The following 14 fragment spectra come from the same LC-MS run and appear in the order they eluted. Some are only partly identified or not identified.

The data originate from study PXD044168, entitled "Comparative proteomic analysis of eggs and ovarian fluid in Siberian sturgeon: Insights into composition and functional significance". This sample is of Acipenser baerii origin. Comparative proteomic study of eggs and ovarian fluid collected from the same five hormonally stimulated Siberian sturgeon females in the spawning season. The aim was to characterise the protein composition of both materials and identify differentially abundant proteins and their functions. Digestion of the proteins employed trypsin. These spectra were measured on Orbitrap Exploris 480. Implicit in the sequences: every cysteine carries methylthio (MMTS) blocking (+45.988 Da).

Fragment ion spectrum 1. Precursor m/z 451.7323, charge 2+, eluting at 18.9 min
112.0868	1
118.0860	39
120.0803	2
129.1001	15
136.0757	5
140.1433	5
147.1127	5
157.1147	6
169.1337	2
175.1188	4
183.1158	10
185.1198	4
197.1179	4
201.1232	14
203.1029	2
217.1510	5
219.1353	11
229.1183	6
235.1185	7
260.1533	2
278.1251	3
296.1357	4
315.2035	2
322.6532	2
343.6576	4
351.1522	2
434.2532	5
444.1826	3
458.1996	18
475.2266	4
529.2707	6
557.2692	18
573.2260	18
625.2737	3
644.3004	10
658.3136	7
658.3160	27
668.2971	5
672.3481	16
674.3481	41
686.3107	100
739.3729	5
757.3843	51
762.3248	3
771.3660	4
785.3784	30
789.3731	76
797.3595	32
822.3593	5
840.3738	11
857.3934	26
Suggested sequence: LDGRDEVV [near certain, 99%]
Precursor mass error: -0.5 ppm
Cleavages seen: 5 of 7
Termini: one end was not made by the enzyme
Annotation: immonium R-NH3 112.0868, y1 118.0860, a2 201.1232, b2 229.1183, b6²⁺ 343.6576, internal DGRD 444.1826, internal GRDE 458.1996, a5 529.2707, b5 557.2692, a6 658.3160, b6-H2O 668.2971, y6 674.3481, b6 686.3107, a7 757.3843, y7-H2O 771.3660, b7 785.3784, y7 789.3731

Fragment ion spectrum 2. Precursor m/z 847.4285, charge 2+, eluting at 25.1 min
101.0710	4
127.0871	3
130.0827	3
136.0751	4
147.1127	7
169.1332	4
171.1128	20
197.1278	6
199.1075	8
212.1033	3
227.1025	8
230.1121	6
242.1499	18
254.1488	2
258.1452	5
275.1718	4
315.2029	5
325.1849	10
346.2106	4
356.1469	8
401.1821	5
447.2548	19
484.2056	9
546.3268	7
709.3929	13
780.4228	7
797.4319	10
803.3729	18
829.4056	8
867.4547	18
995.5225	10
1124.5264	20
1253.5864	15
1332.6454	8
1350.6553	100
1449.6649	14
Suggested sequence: LGATPEEQSAYVTAQK at M+1 [near certain, 99%]
Cleavages seen: 13 of 15
Annotation: immonium Q 101.0710, immonium Y 136.0751, y1 147.1127, b2 171.1128, internal TP 199.1075, internal GAT-H2O 212.1033, internal PE 227.1025, internal GAT 230.1121, b3 242.1499, y2-NH3 258.1452, y2 275.1718, b4-H2O 325.1849, y3 346.2106, internal PEE 356.1469, y4 447.2548, internal PEEQ 484.2056, y5 546.3268, y6 709.3929, y7 780.4228, y8 867.4547, y9 995.5225, y11 1253.5864, y12-H2O 1332.6454, y12 1350.6553

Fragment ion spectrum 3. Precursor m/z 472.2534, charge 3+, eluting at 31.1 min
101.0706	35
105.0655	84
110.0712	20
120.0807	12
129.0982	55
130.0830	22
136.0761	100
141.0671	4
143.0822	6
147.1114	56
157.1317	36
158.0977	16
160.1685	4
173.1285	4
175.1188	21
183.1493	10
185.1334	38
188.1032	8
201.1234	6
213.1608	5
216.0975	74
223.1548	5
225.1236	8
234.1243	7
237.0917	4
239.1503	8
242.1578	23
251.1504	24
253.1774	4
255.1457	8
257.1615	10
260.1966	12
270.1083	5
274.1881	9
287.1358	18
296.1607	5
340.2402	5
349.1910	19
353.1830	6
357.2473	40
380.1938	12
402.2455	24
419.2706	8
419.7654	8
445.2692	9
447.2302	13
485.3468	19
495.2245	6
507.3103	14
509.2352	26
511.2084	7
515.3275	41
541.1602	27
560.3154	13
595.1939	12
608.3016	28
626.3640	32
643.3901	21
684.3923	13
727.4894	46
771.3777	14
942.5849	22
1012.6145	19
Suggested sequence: LHEEVYQLQVR at M+1 [near certain, 99%]
Cleavages seen: 9 of 10
Annotation: immonium Q 101.0706, immonium H 110.0712, immonium Y 136.0761, y1 175.1188, a2 223.1548, b2 251.1504, y2-NH3 257.1615, y2 274.1881, b3 380.1938, y3 402.2455, b4 509.2352, y4 515.3275, b5 608.3016, y5-NH3 626.3640, y5 643.3901, b6 771.3777

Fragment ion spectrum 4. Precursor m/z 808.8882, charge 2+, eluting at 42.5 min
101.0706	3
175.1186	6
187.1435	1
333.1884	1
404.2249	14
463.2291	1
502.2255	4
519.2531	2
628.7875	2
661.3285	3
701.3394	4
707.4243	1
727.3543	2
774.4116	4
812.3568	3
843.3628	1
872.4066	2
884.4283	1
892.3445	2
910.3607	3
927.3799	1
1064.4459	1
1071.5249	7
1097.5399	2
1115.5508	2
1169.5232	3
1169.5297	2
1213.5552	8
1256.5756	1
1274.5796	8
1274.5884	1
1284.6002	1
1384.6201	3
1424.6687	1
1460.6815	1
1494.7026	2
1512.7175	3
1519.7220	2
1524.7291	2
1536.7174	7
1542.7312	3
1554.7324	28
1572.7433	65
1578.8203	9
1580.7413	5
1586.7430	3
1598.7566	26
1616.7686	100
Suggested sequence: TLQPLHDLAADAASR and a calcium ion in place of two protons (+37.947 Da), position not fixed by the fragments [very likely, 90%]
Annotation: immonium Q 101.0706, y1 175.1186, a2 187.1435, y3 333.1884, y4 404.2249, y5-NH3 502.2255, y5 519.2531, y12-H2O²⁺ 628.7875, y7 661.3285, y8 774.4116, b7 843.3628, y9-NH3 910.3607, y9 927.3799, y10 1064.4459, b11 1213.5552, y12-H2O 1256.5756, y12 1274.5796, b12 1284.6002, y13-H2O 1384.6201, prec 1616.7686

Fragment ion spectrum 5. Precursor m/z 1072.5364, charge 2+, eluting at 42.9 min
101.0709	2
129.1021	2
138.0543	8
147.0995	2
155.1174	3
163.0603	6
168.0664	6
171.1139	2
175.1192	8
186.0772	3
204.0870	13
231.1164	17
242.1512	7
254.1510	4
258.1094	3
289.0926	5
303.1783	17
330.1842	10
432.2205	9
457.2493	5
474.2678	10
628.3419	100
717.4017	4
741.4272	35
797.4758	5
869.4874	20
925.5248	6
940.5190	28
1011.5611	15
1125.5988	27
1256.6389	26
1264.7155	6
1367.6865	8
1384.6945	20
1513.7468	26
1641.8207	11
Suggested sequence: VMVATQEQMNAAQLPVEQR at M+1 [near certain, 99%]
Cleavages seen: 15 of 18
Annotation: immonium Q 101.0709, internal VA 171.1139, y1 175.1192, b2 231.1164, internal QL 242.1512, internal QE 258.1094, y2 303.1783, b3 330.1842, y3 432.2205, y5 628.3419, y6 741.4272, y7 869.4874, y8 940.5190, y9 1011.5611, y10 1125.5988, y11 1256.6389, y12-NH3 1367.6865, y12 1384.6945, y13 1513.7468, y14 1641.8207

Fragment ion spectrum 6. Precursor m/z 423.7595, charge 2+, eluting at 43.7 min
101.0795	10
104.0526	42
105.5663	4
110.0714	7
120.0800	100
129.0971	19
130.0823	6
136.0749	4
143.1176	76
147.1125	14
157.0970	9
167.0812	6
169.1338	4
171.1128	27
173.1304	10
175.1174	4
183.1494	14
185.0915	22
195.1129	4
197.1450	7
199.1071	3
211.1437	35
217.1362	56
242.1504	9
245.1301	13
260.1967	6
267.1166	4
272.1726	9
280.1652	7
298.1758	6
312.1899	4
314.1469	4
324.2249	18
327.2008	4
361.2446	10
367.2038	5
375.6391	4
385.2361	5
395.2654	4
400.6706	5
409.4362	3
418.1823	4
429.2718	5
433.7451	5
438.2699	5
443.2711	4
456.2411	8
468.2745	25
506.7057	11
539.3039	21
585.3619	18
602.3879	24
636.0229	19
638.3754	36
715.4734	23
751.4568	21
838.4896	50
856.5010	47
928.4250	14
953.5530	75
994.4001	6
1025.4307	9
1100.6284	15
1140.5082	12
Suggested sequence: MLQLTIK [likely, 65%]
Annotation: immonium M 104.0526, y1 147.1125, a2 217.1362, b2 245.1301, y2 260.1967, y3 361.2446, y5-NH3 585.3619, y5 602.3879, y6 715.4734

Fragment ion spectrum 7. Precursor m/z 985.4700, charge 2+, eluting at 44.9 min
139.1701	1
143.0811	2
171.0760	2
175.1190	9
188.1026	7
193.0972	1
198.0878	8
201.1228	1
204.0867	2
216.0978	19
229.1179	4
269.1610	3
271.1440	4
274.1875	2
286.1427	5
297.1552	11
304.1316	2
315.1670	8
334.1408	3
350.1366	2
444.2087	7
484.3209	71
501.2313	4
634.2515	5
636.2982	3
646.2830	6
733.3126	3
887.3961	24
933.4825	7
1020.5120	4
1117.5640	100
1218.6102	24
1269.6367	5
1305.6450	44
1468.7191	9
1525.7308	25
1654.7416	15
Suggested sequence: NTVEGYSTPSGNYDPLVR at M+1 [near certain, 99%]
Cleavages seen: 12 of 17
Annotation: y1 175.1190, a2 188.1026, b2-H2O 198.0878, internal TV 201.1228, b2 216.0978, internal VE 229.1179, y2 274.1875, b3-H2O 297.1552, b3 315.1670, internal EGY 350.1366, b4 444.2087, y4 484.3209, b5 501.2313, internal PSGNYD 634.2515, b6-H2O 646.2830, b7-H2O 733.3126, y8 933.4825, y9 1020.5120, y10 1117.5640, y11 1218.6102, y12 1305.6450, y13 1468.7191, y14 1525.7308

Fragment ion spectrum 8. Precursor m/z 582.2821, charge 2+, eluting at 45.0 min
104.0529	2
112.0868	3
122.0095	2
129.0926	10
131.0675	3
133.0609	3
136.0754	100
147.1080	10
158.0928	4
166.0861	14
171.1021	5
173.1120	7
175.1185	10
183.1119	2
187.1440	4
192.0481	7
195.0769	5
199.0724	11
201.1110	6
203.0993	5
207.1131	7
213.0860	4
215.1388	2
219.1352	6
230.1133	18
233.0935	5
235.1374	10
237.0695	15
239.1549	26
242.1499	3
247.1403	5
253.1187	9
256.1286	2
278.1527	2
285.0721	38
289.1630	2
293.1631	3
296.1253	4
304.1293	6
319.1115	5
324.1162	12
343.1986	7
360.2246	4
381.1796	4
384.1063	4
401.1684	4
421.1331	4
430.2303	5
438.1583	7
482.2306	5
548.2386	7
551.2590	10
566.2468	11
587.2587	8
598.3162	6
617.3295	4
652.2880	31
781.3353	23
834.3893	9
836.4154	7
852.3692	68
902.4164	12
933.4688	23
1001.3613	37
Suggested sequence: TQLSPAPTDSF [very likely, 90%]
Precursor mass error: -0.8 ppm
Cleavages seen: 6 of 10
Termini: one end was not made by the enzyme
Annotation: y1 166.0861, b2-NH3 213.0860, b2 230.1133, y2 253.1187, b3 343.1986, b4 430.2303, y5-H2O 548.2386, y5 566.2468, b6 598.3162

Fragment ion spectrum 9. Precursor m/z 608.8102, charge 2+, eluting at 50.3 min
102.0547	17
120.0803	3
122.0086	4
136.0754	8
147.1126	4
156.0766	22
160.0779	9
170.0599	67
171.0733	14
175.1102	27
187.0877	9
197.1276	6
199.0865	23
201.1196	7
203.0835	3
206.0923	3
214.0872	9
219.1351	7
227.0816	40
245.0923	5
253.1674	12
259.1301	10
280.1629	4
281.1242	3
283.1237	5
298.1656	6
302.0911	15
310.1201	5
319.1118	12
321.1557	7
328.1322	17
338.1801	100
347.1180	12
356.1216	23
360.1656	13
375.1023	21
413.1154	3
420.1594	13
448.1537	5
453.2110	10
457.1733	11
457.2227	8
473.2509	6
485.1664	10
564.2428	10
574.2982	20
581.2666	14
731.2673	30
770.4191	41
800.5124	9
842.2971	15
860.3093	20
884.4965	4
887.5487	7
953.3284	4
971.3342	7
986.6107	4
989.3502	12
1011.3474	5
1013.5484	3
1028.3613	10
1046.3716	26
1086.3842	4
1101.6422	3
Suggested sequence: unassigned

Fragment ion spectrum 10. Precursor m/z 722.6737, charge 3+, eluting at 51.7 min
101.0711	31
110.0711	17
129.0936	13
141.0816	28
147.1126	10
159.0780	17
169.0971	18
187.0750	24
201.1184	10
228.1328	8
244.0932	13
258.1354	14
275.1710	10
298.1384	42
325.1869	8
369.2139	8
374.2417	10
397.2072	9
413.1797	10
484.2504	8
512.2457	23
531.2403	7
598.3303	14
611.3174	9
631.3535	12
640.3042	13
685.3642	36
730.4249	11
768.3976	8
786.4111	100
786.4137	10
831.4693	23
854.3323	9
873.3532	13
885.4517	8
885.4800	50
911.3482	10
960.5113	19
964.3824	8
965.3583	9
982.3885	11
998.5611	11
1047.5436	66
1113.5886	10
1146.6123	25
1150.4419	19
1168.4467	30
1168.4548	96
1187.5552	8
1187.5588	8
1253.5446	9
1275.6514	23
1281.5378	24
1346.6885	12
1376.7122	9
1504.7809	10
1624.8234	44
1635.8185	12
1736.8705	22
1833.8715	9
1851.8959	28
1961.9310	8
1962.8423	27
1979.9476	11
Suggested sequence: unknown

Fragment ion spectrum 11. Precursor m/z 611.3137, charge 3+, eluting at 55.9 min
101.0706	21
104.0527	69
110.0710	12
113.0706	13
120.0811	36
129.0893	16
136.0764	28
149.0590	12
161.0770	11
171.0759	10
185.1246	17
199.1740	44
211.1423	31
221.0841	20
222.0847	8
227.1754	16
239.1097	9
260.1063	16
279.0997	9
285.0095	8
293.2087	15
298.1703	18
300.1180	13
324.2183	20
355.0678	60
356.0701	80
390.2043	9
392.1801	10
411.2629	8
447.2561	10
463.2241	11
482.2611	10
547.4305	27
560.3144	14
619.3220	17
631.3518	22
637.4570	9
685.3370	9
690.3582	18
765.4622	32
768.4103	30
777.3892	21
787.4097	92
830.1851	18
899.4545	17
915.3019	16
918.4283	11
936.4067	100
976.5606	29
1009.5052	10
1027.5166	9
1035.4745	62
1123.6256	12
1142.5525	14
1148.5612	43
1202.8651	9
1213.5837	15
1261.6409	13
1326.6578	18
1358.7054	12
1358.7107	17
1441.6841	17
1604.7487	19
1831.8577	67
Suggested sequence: LLYDLADQMHAAVGASR at M+1 [near certain, 99%]
Cleavages seen: 9 of 16
Annotation: immonium Q 101.0706, immonium M 104.0527, immonium H 110.0710, immonium Y 136.0764, b2 227.1754, internal LYD 392.1801, y6 560.3144, y7 631.3518, y8 768.4103, y9 899.4545, y10-H2O 1009.5052, y10 1027.5166, y12 1213.5837, y13 1326.6578, y14 1441.6841, y15 1604.7487

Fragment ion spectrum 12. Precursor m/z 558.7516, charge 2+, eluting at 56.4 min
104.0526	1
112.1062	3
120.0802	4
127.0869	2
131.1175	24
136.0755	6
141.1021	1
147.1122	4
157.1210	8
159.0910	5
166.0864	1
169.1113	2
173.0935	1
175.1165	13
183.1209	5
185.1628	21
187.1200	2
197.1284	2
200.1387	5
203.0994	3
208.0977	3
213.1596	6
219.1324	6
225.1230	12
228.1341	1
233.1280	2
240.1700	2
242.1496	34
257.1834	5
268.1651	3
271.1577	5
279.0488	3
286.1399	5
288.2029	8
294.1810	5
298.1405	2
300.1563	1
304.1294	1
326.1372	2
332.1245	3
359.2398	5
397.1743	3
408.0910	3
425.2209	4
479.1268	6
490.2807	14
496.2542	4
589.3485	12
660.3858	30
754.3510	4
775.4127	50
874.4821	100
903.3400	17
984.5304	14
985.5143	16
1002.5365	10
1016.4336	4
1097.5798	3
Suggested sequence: VLCEEAMFK at M+1 [very likely, 90%]
Cleavages seen: 7 of 8
Annotation: immonium M 104.0526, immonium F 120.0802, y1 147.1122, a2 185.1628, b2 213.1596, y2 294.1810, y3 425.2209, y4 496.2542, y6 754.3510, y7 903.3400, y8 1016.4336

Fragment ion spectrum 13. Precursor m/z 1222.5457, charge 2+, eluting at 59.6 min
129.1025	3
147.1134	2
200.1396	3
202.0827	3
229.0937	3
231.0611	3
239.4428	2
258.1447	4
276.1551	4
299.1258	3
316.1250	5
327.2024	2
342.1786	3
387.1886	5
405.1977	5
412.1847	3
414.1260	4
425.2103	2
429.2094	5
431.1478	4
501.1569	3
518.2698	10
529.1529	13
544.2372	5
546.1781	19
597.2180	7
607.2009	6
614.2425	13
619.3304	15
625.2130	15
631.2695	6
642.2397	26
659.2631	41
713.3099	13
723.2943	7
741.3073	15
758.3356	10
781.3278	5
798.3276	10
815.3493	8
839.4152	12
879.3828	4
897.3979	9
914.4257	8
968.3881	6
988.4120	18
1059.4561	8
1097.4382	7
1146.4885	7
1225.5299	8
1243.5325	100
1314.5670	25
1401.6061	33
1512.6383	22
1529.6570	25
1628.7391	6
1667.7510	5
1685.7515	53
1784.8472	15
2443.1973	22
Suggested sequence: DDSNNLVGVQSAPSACGYTLEEK at M+1 [near certain, 99%]
Cleavages seen: 17 of 22
Annotation: y1-H2O 129.1025, y1 147.1134, internal SN 202.0827, internal NN 229.0937, b2 231.0611, y2-H2O 258.1447, y2 276.1551, internal SNN 316.1250, internal NLV 327.2024, internal NNL 342.1786, y3-H2O 387.1886, y3 405.1977, b4-H2O 414.1260, internal SNNL 429.2094, b5-NH3 529.1529, b5 546.1781, y5 619.3304, internal PSACGY 625.2130, a6 631.2695, b6-NH3 642.2397, b6 659.2631, b7-NH3 741.3073, b7 758.3356, b8-NH3 798.3276, b8 815.3493, y7 839.4152, b9-NH3 897.3979, b9 914.4257, y8 988.4120, y9 1059.4561, y10 1146.4885, y11-H2O 1225.5299, y11 1243.5325, y12 1314.5670, y13 1401.6061, y14-NH3 1512.6383, y14 1529.6570, y15 1628.7391, y16-H2O 1667.7510, y16 1685.7515

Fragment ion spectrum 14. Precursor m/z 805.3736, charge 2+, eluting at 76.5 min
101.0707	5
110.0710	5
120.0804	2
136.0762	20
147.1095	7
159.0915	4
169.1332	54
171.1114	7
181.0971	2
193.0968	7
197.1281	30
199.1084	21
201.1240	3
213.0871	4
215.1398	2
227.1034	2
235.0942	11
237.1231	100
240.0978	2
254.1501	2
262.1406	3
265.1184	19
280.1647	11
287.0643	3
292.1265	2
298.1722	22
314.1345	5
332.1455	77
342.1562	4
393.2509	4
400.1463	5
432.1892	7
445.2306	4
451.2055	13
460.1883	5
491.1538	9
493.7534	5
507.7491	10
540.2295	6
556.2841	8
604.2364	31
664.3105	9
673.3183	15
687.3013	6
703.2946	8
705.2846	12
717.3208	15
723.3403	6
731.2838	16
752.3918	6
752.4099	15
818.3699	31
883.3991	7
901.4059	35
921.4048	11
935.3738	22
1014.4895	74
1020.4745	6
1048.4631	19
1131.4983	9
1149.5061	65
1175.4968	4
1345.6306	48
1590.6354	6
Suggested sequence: TYPVTIGFHCLPTD [near certain, 99%]
Precursor mass error: +0.6 ppm
Cleavages seen: 8 of 13
Termini: one end was not made by the enzyme
Annotation: immonium H 110.0710, immonium F 120.0804, immonium Y 136.0762, internal PV-CO 169.1332, internal IG 171.1114, internal PT-H2O 181.0971, internal PV 197.1281, internal PT 199.1084, internal VT 201.1240, internal TI 215.1398, y2 235.0942, a2 237.1231, b2 265.1184, internal HC 287.0643, y3-H2O 314.1345, y3 332.1455, internal GFH 342.1562, internal HCL 400.1463, y4 445.2306, internal GFHC 491.1538, y12-H2O²⁺ 664.3105, y12²⁺ 673.3183, y6 731.2838, y8 935.3738, y9 1048.4631, y10-H2O 1131.4983, y10 1149.5061, y12 1345.6306